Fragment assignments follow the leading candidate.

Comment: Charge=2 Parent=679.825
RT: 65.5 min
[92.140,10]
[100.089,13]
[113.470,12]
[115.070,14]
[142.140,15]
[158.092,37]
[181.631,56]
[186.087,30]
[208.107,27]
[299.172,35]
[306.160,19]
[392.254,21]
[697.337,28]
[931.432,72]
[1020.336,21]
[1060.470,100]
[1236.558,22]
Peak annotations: 1060.470 y8 | 931.432 y7 | 158.092 a2 | 299.172 b3 | 186.087 b2 | 697.337 y5 | 306.160 y2
Suggested sequence: NALESFVYEMR, 99%
Formula: C60H91N15O19S
Matched intensity: 60%
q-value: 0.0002
Neutral mass: 1357.635 Da
Order not shown by the fragments: N1-A2, S5-F6, V7-E9, M10-R11

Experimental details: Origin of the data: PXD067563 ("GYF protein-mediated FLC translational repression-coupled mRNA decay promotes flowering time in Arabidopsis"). This sample is of Arabidopsis thaliana origin. Sample conditions: material: seedlings; time: 1 week old; genotype: gyf-1 complemented with pGYF1-GYF1-GFP; treatment: GFP-Trap pull-down; extract: GFP-Trap immunoprecipitate, on-bead digest. Digestion was done with trypsin. The instrument in this experiment was Orbitrap Eclipse; ions were fragmented by HCD.